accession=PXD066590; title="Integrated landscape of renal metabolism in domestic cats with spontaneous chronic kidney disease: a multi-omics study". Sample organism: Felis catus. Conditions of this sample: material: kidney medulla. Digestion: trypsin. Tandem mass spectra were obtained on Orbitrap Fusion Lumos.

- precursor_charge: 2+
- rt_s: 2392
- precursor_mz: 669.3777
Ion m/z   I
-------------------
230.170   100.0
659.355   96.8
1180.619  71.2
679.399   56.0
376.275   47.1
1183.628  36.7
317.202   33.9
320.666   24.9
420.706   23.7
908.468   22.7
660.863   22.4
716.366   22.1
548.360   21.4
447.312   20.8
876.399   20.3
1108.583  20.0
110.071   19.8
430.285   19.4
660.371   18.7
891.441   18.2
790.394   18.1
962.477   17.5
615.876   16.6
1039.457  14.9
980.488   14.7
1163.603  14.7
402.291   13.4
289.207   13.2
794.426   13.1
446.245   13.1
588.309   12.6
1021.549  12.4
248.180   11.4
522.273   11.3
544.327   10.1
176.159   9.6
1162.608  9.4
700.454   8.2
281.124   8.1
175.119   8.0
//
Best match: [TMT6plex]-SLNDMTAK[TMT6plex]
How sure: 99%
PTMs: a TMT 6/10/11-plex tag on the N-terminus and a TMT 6/10/11-plex tag on K8
Elemental formula: C51[13C]8H102N12[15N]2O18S
Monoisotopic mass: 1336.7426 Da
Intensity explained: 60%
Backbone bonds with an ion: 7 of 7
Protein: ATP synthase peripheral stalk subunit OSCP, mitochondrial (ATP5PO, A0ABI7YNG7)
Position in protein: 91-98
Taxon: Felis catus
Residues whose order the peaks leave open: none
Assigned peaks: 230.170 cleaved tag, 289.207 a1, 317.202 b1, 376.275 y1, 402.291 a2, 430.285 b2, 447.312 y2, 544.327 b3, 548.360 y3, 659.355 b4, 660.371 precursor-H2O++, 660.863 precursor-NH3++, 679.399 y4, 790.394 b5, 794.426 y5, 891.441 b6, 908.468 y6, 962.477 b7, 1021.549 y7